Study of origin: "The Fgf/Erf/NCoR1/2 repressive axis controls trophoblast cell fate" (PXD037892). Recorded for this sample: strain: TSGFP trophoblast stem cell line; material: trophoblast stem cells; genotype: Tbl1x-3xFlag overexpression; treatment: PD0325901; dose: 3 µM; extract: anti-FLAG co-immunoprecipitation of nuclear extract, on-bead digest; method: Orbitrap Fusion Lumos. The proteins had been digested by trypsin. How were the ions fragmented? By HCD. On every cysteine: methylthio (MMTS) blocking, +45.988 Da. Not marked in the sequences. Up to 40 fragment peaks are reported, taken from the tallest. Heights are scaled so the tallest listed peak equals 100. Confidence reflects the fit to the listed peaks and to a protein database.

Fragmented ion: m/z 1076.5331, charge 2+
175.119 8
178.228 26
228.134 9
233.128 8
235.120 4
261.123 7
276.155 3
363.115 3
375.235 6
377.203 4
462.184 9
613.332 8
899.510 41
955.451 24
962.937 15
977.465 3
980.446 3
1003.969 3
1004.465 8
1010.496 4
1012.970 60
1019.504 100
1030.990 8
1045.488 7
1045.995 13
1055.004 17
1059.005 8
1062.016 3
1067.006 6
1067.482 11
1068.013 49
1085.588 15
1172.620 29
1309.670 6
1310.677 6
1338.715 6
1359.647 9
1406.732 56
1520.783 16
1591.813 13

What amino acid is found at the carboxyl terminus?
Residue: arginine (R).

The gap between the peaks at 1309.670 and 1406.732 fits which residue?
The residue matching the gap of 97.062 is proline (P), residue mass 97.053.

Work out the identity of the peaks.
y1 +R 175.119, y3 +SL 375.235, y7 899.510, y8 +W 1085.588, y9 +S 1172.620, y10 +H 1309.670, y11 +P 1406.732, y12 +N 1520.783, y13 +A 1591.813, y17^2+ 977.465, b5 462.184, b10 980.446, b11 +S 1067.482, precursor-NH3^2+ 1068.013, internal PH 235.120, internal VGGC 363.115, y10 13C 1310.677

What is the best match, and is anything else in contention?
VVGGCVANPHSWPWQISLR - 99%

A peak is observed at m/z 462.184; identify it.
The ion b5 gives the peak at m/z 462.184; it corresponds to the first 5 residues (VVGGC), charge 1+.

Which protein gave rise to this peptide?
Plasminogen (Plg, P20918), residues 582 to 600.

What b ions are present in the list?
b5, b10 and b11.